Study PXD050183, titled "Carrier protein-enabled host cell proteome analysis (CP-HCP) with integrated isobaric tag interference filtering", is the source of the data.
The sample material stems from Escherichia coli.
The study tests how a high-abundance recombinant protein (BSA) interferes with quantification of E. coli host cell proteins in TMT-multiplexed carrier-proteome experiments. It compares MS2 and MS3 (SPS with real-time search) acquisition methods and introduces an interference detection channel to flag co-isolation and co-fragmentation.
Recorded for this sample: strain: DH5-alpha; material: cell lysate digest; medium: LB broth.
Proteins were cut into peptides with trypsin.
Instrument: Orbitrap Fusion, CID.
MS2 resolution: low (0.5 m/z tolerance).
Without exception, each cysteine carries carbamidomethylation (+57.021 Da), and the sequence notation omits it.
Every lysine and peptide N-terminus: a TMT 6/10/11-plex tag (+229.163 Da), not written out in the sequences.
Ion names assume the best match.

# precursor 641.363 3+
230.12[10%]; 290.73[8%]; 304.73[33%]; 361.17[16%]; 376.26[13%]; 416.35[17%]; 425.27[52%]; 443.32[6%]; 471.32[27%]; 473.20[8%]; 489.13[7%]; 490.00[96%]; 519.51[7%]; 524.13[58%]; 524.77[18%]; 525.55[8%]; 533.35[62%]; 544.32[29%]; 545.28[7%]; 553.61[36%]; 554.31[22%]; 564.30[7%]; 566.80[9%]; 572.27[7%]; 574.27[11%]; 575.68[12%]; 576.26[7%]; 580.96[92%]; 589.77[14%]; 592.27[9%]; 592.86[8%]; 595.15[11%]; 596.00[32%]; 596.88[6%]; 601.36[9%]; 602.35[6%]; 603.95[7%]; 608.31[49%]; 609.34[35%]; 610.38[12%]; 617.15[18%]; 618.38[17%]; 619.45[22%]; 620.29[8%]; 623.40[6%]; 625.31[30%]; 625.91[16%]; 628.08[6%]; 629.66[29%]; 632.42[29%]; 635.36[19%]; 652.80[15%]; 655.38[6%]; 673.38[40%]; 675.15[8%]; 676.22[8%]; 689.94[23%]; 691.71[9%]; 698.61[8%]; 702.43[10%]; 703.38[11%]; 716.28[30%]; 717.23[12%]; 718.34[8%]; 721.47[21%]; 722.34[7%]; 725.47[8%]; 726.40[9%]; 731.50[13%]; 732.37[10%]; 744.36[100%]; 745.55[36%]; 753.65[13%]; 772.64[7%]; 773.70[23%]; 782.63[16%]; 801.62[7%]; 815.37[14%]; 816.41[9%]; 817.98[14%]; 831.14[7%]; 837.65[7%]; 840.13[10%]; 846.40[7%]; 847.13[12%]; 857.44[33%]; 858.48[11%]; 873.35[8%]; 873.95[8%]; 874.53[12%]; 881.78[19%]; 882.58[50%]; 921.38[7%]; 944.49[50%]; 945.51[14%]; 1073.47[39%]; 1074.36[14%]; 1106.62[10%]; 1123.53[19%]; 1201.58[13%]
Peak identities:
304.73 → b4 2+
361.17 → b5 2+
416.35 → y4 or b6-H2O 2+
425.27 → b6 2+
443.32 → a3
471.32 → b3
473.20 → y9 2+
490.00 → b7 2+
533.35 → b8 2+
544.32 → y5
545.28 → y5 isotope
580.96 → b9-H2O 2+
589.77 → b9 2+
601.36 → y11 2+
608.31 → b4
625.31 → b10 2+
635.36 → precursor-H2O 3+
655.38 → y6-H2O
673.38 → y6
689.94 → b11 2+
703.38 → b5-H2O
721.47 → b5
722.34 → b5 isotope
726.40 → y13 2+ or y7-H2O
744.36 → y7
745.55 → y7 isotope
782.63 → b13 2+
817.98 → b14 2+
857.44 → y8
858.48 → y8 isotope
874.53 → b15 2+
944.49 → y9
945.51 → y9 isotope
1073.47 → y10
1074.36 → y10 isotope
1201.58 → y11
Best match: AGLHLQESIAEQGALR (high)
Chemical formula: C80[13C]4H141N24[15N]O26
Explained intensity: 54%
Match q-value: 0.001
Protein match: Succinate dehydrogenase flavoprotein subunit (sdhA, P0AC43)
Species: Escherichia coli
Measured neutral mass: 1921.067 Da